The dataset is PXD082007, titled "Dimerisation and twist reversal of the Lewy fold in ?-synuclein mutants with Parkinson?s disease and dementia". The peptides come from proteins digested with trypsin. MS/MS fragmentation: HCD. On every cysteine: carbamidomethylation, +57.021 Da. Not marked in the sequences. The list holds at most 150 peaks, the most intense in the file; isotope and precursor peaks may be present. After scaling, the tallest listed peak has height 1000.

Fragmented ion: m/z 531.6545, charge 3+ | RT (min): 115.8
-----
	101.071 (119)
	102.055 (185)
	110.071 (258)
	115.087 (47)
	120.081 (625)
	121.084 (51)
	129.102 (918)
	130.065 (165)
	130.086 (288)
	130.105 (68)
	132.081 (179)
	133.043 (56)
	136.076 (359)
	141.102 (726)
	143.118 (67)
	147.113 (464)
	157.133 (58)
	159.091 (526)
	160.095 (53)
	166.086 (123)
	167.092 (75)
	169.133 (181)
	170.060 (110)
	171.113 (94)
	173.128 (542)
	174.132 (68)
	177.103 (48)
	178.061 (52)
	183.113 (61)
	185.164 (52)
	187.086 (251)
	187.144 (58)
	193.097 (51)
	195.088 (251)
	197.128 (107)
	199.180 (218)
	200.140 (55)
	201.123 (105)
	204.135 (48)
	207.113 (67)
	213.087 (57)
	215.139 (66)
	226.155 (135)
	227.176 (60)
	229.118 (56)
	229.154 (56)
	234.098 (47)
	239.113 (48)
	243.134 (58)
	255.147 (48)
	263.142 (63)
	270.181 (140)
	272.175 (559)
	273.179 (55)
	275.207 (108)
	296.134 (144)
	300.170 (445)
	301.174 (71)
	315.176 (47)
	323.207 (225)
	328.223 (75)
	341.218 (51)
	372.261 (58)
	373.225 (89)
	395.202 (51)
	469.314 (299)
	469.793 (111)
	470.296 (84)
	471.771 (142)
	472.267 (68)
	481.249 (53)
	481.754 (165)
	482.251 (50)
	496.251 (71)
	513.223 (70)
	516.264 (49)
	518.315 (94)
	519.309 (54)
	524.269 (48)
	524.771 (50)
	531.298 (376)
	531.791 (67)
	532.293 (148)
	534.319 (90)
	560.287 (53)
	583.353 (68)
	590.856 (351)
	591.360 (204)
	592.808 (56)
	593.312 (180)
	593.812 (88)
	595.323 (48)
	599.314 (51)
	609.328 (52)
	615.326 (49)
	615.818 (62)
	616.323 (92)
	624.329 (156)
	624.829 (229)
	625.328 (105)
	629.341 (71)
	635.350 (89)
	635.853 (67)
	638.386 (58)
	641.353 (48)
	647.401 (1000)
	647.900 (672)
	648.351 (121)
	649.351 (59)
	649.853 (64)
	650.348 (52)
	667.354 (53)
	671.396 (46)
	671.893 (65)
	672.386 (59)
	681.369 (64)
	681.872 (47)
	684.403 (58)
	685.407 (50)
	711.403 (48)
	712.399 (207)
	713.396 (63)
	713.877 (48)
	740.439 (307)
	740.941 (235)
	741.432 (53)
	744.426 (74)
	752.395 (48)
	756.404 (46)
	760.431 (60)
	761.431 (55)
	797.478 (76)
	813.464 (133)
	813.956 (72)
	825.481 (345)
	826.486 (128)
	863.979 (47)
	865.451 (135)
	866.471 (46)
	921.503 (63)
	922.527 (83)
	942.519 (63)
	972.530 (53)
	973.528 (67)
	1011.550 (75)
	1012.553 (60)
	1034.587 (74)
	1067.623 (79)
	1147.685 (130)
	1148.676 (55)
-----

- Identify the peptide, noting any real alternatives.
    LWIIEARELPPKK - 99%

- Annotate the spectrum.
  imm. E 102.055; y1-H2O 129.102; y1-NH3 130.086; y1-H2O+i 130.105; y1 147.113; imm. W 159.091; imm. W+i 160.095; a2 272.175; a2+i 273.179; y2 275.207; b2 300.170; b2+i 301.174; int. PPK 323.207; y3 372.261; y4 469.314; y8(2+) 469.793; y8(2+)+i 470.296; y9(2+) 534.319; y10(2+) 590.856; y10(2+)+i 591.360; y11-H2O(2+) 638.386; y11(2+) 647.401; y11(2+)+i 647.900; y12(2+) 740.439; y12(2+)+i 740.941; y9 1067.623

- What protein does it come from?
  Ras/Rap GTPase-activating protein SynGAP (SYNGAP1, Q96PV0), residues 266 to 278.

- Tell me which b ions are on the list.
  b2.

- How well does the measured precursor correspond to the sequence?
  Calculated m/z: 531.6556; error: -2.1 ppm.